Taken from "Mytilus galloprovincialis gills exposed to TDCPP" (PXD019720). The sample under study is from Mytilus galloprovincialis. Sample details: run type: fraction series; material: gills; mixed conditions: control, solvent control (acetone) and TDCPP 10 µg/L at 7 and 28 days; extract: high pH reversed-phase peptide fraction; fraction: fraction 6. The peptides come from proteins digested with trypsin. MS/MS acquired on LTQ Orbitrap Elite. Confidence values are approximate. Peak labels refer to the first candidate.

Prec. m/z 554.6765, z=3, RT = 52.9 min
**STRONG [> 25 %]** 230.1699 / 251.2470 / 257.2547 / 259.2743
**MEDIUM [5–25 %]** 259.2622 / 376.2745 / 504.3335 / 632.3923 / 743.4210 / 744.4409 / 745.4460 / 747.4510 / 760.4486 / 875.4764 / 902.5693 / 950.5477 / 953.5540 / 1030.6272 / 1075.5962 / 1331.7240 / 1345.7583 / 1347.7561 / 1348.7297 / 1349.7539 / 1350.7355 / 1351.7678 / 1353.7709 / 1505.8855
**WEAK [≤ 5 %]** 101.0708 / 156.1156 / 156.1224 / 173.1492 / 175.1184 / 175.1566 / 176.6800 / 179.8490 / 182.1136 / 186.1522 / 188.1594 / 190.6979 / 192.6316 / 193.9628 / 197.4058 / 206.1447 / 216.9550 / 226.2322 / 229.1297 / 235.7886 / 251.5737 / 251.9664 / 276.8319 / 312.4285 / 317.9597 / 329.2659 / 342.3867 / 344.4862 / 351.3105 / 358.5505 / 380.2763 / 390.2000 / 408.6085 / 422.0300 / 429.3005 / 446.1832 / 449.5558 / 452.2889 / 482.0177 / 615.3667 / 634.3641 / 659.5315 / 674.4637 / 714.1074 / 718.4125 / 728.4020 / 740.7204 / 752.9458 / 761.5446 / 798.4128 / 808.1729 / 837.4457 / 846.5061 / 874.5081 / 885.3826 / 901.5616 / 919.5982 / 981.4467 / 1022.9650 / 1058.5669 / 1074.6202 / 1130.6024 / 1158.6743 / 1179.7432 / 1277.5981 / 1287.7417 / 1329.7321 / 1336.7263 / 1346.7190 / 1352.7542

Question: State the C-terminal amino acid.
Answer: Residue: lysine (K).

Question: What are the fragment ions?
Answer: 101.0708 [immonium Q]; 230.1699 [tag ion]; 376.2745 [y1+]; 504.3335 [y2+]; 615.3667 [y3-NH3+]; 632.3923 [y3+]; 674.4637 [b2+]; 743.4210 [y4-NH3+]; 760.4486 [y4+]; 875.4764 [y5+]; 902.5693 [b4+]; 1030.6272 [b5+]; 1058.5669 [y7-NH3+]; 1075.5962 [y7+]

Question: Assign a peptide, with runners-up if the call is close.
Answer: [TMT6plex]-K[TMT6plex]SLDQQQK[TMT6plex]
Estimated probability: 99%

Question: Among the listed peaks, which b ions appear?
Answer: b2, b4 and b5.

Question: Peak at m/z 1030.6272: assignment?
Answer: That peak, m/z 1030.6272, is b5+: the first 5 residues (KSLDQ), charge 1+.

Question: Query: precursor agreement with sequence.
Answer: Calc. m/z 554.6766, error -0.2 ppm.